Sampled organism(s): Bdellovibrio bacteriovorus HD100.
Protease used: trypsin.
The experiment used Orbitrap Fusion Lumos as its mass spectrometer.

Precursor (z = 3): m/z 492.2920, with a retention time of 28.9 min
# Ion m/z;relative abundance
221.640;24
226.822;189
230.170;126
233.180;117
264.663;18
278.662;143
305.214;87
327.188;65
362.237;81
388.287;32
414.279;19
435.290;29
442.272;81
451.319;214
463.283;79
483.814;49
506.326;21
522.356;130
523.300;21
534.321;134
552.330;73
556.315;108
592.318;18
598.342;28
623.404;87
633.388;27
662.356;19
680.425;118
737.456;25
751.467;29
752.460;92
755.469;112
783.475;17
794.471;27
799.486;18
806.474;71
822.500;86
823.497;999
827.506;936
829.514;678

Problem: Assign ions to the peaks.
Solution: y1 = 451.319, y2 = 522.356, y4 = 751.467, y5 = 822.500, b1 = 442.272, b1²⁺ = 221.640, b2 = 556.315, b2²⁺ = 278.662, b3²⁺ = 327.188, y3-NH3 = 633.388, a1 = 414.279, intact tag = 305.214

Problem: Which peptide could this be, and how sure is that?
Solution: (+304.21)-HNPATQAK(+304.21)
Estimated confidence: secure

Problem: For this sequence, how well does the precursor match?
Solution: Calculated m/z 492.2922 implies an error of -0.5 ppm.